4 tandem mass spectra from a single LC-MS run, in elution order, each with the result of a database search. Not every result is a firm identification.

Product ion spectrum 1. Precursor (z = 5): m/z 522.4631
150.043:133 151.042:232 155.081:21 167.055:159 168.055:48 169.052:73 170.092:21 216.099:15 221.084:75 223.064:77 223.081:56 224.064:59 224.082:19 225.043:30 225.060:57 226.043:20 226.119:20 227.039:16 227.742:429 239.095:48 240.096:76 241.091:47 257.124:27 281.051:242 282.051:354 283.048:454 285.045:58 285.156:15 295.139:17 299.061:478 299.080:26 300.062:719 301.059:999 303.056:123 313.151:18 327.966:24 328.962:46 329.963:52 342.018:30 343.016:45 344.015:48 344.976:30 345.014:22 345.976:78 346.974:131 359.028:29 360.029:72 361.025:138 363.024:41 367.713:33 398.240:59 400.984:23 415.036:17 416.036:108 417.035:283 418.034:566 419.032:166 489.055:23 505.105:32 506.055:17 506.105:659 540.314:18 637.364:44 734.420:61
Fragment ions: {"398.240": "y4", "540.314": "y6 +AA", "637.364": "y7 +P", "734.420": "y8 +P", "367.713": "y8^2", "216.099": "b3 +GGT", "313.151": "b4 +P", "295.139": "b4-18", "285.156": "a4"}
First choice: GGTPPQQQQQQQQQPGASPPAAPGPK
Confidence: 60%
Alternatives: none close

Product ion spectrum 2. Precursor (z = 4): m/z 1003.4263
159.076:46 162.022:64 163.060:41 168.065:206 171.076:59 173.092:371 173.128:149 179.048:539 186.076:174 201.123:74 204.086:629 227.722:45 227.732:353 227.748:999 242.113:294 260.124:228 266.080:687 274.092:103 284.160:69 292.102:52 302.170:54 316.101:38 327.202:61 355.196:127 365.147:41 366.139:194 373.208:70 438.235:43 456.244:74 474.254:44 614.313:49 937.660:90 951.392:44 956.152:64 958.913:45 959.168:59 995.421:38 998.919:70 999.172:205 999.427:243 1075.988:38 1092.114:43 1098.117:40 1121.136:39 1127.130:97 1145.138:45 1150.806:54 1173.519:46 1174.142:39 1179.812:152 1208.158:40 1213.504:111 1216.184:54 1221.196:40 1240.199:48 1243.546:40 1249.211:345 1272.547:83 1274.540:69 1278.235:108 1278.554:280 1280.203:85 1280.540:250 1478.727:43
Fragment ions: {"179.048": "y1 +C[Carbamidomethyl]", "266.080": "y2 +S", "365.147": "y3 +V", "1098.117": "y30^3", "1127.130": "y31^3 +S", "1150.806": "y32^3 +A", "1179.812": "y33^3 +S", "1213.504": "y34^3 +T", "1280.203": "y36^3 +SL", "173.092": "b2 +TA", "260.124": "b3 +S", "373.208": "b4 +L", "474.254": "b5 +T", "1216.184": "b35^3", "1249.211": "b36^3 +V", "242.113": "b3-18", "355.196": "b4-18", "456.244": "b5-18", "614.313": "b7-18", "998.919": "p-18^4", "999.172": "p-17^4", "159.076": "internal-AS", "173.128": "internal-SL-28", "201.123": "internal-SL", "284.160": "internal-SLT-18", "302.170": "internal-SLT", "999.427": "p-17^4 isotope", "1280.540": "y36^3 isotope"}
First choice: TASLTSASSVDGSRPQPC[Carbamidomethyl]THSDSSEGM[Oxidation]GQVNHTMEVSC[Carbamidomethyl]
Confidence: 55%
Alternatives: TASLTSASSVDGSRPQPC[Carbamidomethyl]THSDSSEGMGQVNHTM[Oxidation]EVSC[Carbamidomethyl], probability 35%

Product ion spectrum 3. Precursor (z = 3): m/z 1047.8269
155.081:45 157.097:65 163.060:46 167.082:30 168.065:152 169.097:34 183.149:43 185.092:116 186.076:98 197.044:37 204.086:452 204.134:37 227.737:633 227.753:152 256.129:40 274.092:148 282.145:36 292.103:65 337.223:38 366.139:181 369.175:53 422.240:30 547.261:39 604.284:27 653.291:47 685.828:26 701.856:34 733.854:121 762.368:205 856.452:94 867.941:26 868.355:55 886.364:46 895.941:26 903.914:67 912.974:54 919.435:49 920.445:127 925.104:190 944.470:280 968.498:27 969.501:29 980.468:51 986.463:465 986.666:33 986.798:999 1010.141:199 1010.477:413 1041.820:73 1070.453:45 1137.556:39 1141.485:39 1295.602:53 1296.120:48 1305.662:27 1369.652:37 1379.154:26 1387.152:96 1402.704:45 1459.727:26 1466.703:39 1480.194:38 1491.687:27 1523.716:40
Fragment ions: {"204.134": "y2 +GK", "653.291": "y6", "920.445": "y9 +PAV", "1369.652": "y14", "1466.703": "y15 +P", "733.854": "y15^2", "1523.716": "y16 +G", "762.368": "y16^2", "895.941": "y19^2 +GPI", "944.470": "y20^2 +P", "1137.556": "y26^2", "1387.152": "y33^2", "986.463": "y35^3 +PS", "1010.141": "y36^3 +A", "185.092": "b2 +[Acetyl]-AA", "282.145": "b3 +P", "369.175": "b4 +S", "856.452": "y9-64", "1402.704": "y15-64", "701.856": "y15-64^2", "1459.727": "y16-64", "167.082": "b2-18", "157.097": "a2", "1041.820": "p-18^3", "256.129": "internal-APS", "422.240": "internal-PGPIG", "547.261": "internal-PPASGH", "986.798": "y35^3 isotope", "1010.477": "y36^3 isotope"}
First choice: [Acetyl]-AAPSPSGGGGSGGGGGTPGPIGPPASGHPAVSSM[Oxidation]QGK
Confidence: 90%
Alternatives: none close
Theoretical neutral mass: 3140.4581 Da
Error: +0.2 ppm
Residues the ladder does not order: P5-S11, G12-T17, G19-I21, P24-H28, P29-V31, S32-Q35, G36-K37

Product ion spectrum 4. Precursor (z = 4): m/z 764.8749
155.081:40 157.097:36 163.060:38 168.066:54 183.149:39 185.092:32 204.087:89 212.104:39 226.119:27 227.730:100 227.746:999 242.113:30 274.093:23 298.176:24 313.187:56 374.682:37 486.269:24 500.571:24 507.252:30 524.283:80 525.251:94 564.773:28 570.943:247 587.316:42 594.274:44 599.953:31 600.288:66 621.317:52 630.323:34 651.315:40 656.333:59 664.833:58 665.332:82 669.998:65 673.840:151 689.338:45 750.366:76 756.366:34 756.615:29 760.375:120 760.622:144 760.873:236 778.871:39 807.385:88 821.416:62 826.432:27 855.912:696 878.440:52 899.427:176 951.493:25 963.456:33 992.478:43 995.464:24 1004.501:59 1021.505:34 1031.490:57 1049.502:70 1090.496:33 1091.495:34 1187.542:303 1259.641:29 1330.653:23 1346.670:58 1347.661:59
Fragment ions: {"507.252": "y5", "651.315": "y7 +GS", "374.682": "y8^2 +P", "1090.496": "y14", "1187.542": "y15 +P", "750.366": "y18^2 +PSK", "500.571": "y18^3", "778.871": "y19^2 +G", "807.385": "y20^2 +G", "855.912": "y21^2 +P", "570.943": "y21^3", "899.427": "y22^2 +S", "599.953": "y22^3", "1004.501": "y24^2 +PL", "669.998": "y24^3", "486.269": "b4", "587.316": "b5 +T", "821.416": "b7 +SF", "878.440": "b8 +G", "992.478": "b9 +N", "1049.502": "b10 +G", "525.251": "b10^2", "1259.641": "b12 +PL", "630.323": "b12^2", "1346.670": "b13 +S", "673.840": "b13^2", "656.333": "b20^3", "1347.661": "b31^2", "1031.490": "b10-18", "564.773": "b11-18^2", "621.317": "b12-18^2", "664.833": "b13-18^2", "665.332": "b13-17^2", "1021.505": "a10", "760.375": "p-18^4", "760.622": "p-17^4", "155.081": "internal-GP", "157.097": "internal-SP-28", "185.092": "internal-SP", "212.104": "internal-PGG", "242.113": "internal-SPG", "298.176": "internal-PLS", "313.187": "internal-PSK", "524.283": "internal-PGGPSK", "600.288": "y22^3 isotope", "760.873": "p-17^4 isotope", "1091.495": "y14 isotope"}
First choice: RESLTSFGNGPLSPGGPSKPGGGGGGPGSGSTSR
Confidence: 99%
Alternatives: none close
Theoretical neutral mass: 3055.4708 Da
Error: -0.1 ppm
Residues the ladder does not order: R1-L4, S6-F7, P11-L12, P17-K19, G28-S29, G30-S31, T32-R34

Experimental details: Enzyme: trypsin. How were the ions fragmented? By HCD.